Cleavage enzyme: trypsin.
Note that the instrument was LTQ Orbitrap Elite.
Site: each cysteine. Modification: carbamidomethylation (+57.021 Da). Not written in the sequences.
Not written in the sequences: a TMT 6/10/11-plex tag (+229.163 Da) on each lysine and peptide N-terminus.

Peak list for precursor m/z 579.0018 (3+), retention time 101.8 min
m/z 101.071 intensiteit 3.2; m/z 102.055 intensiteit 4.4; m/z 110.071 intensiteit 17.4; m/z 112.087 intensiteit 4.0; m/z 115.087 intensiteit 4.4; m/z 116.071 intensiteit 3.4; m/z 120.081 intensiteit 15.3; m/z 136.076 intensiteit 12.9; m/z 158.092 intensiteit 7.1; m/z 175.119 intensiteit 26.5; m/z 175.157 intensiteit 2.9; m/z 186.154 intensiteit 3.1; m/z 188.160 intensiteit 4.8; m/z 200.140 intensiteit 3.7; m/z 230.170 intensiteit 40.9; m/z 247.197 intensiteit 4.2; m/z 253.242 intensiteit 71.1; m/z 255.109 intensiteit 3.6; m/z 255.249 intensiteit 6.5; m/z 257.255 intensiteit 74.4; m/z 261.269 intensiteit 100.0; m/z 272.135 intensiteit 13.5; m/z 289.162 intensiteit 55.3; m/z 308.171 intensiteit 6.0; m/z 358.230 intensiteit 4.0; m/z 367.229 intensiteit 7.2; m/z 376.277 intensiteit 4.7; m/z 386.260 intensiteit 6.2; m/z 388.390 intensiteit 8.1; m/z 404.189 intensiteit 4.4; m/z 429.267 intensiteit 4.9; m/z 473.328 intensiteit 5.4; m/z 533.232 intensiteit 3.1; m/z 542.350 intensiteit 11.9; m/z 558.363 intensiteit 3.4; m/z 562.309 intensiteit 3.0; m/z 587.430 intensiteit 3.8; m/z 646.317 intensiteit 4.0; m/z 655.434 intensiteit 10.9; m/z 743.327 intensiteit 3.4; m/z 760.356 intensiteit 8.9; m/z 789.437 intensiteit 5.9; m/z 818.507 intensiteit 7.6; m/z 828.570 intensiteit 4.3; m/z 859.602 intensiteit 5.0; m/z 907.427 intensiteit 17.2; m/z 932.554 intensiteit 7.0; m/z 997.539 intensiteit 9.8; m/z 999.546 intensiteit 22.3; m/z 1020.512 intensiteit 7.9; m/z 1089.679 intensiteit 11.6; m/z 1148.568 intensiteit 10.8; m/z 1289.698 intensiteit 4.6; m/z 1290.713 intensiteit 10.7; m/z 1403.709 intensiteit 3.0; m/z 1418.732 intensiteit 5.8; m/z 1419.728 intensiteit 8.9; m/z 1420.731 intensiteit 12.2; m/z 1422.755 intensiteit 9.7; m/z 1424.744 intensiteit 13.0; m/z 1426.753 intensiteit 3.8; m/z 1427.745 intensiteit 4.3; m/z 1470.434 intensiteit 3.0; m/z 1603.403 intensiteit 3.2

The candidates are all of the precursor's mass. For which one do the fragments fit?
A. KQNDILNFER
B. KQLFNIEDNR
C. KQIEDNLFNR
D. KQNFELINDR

Answer: B
The b and y ion matches total 4 for A, 12 for B, 7 for C and 5 for D.

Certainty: 99%
Peak assignments:
mz,ion
289.16,y2
230.17,tag ion
175.12,y1
907.43,y7
120.08,imm F
272.14,y2-NH3
1089.68,b5
1148.57,y9
760.36,y6
1020.51,y8
158.09,y1-NH3
102.06,imm E
404.19,y3
828.57,b3
112.09,imm R-NH3
646.32,y5
587.43,b1
743.33,y6-NH3
101.07,imm Q
533.23,y4